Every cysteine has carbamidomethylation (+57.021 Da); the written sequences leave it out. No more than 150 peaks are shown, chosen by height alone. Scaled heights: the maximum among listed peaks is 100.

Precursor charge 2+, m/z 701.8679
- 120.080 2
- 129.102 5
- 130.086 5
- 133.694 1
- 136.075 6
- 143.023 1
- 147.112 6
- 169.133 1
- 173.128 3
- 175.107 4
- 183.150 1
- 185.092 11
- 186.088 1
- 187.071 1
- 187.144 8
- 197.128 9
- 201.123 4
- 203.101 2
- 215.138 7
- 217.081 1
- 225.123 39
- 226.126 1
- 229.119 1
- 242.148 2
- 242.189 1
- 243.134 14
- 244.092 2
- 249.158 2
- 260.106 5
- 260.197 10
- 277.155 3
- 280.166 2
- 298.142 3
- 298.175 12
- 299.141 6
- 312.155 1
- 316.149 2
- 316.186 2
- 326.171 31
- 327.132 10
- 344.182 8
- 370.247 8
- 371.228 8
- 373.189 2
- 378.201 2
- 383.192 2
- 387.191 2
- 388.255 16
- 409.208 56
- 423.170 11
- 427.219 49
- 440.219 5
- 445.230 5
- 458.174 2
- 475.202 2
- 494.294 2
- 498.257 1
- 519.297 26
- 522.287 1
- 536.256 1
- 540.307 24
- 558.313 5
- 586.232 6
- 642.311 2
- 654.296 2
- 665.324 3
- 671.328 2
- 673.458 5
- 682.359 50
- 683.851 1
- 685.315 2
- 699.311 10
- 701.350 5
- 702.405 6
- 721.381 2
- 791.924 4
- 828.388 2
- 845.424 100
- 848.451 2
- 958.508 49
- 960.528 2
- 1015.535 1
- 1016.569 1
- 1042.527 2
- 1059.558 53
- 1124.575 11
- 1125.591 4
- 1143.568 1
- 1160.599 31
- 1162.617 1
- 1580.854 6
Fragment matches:
147.11 → y1 +K
260.20 → y2 +L
388.26 → y3 +Q
519.30 → y4 +M
682.36 → y5 +Y
845.42 → y6 +Y
958.51 → y7 +L
1059.56 → y8 +T
1160.60 → y9 +T
243.13 → b2 +[+42.0106]-SI
344.18 → b3 +T
445.23 → b4 +T
558.31 → b5 +L
721.38 → b6 +Y
129.10 → y1-H2O
130.09 → y1-NH3
370.25 → y3-H2O
371.23 → y3-NH3
828.39 → y6-NH3
1042.53 → y8-NH3
1143.57 → y9-NH3
225.12 → b2-H2O
326.17 → b3-H2O
427.22 → b4-H2O
540.31 → b5-H2O
215.14 → a2
316.19 → a3
175.11 → internal TT-CO
185.09 → internal TT-H2O
203.10 → internal TT
242.15 → internal QL
249.16 → internal LY-CO
260.11 → internal MQ
277.16 → internal LY
299.14 → internal YY-CO
327.13 → internal YY
373.19 → internal MQL
378.20 → internal TLY
423.17 → internal YMQ
440.22 → internal LYY
458.17 → internal YYM
536.26 → internal YMQL
586.23 → internal YYMQ
136.08 → imm(Y)
226.13 → b2-H2O+i
Proposed peptide: [+42.0106]-SITTLYYMQLK (near certain)
Chemical formula: C65H103N13O19S
Monoisotopic mass: 1401.7214 Da
Error: -0.1 ppm
Order taken from the database: S1-I2

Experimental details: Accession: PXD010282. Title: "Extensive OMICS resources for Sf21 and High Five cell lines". The study's record names Spodoptera frugiperda and Trichoplusia ni. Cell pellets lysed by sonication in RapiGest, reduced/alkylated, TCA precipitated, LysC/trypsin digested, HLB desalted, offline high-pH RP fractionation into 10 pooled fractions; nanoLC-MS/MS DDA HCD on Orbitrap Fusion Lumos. Experimental condition: strain: High Five; material: cells; extract: tryptic peptides, high pH reversed-phase prefractionated; method: MaxQuant Andromeda peak list, HCD FTMS. The digestion used trypsin. Charge deconvolution was applied to those fragments whose charge was readable.